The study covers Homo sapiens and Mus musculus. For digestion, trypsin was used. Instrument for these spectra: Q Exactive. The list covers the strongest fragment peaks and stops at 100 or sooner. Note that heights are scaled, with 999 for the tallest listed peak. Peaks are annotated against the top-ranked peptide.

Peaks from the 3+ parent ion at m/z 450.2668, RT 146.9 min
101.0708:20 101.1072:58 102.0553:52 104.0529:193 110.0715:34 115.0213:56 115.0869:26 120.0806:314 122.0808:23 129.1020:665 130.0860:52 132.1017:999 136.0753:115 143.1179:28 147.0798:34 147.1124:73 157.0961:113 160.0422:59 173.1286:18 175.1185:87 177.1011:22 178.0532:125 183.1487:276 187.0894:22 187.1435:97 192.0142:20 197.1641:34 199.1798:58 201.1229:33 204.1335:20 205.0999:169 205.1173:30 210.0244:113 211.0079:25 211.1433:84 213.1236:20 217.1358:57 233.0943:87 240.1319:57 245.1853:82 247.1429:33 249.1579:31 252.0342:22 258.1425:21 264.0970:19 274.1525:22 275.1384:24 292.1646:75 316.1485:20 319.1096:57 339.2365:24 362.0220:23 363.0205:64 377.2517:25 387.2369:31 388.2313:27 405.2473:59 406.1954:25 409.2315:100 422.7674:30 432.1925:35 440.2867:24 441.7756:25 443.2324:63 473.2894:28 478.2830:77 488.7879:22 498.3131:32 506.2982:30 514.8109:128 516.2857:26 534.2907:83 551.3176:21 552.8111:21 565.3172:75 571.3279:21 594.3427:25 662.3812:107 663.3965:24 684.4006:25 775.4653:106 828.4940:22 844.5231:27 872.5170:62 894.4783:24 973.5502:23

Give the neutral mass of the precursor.
Take the m/z, subtract 1.00728, multiply what remains by 3, and you get 1347.779 Da.

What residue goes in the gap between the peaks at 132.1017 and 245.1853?
A gap of 113.0836 fits leucine or isoleucine (L/I), residue mass 113.0841.

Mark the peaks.
  101.1072 a(1)
  102.0553 immonium E
  104.0529 immonium M
  132.1017 y(1)
  136.0753 immonium Y
  245.1853 y(2)
  274.1525 b(2)-H2O
  275.1384 b(2)-NH3
  292.1646 b(2)
  339.2365 int. KPI
  377.2517 a(3)
  387.2369 b(3)-H2O
  405.2473 b(3)
  406.1954 int. YLE
  440.2867 int. KPIT
  443.2324 int. PITM
  478.2830 b(8)-H2O 2+
  506.2982 a(4)
  516.2857 b(4)-H2O
  534.2907 b(4)
  552.8111 b(9) 2+
  662.3812 b(5)
  844.5231 a(7)
  872.5170 b(7)

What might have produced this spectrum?
- KYLEKPITMLL, probability 99%

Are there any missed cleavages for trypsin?
Total missed: 1 (after K1).

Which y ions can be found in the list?
y1 and y2.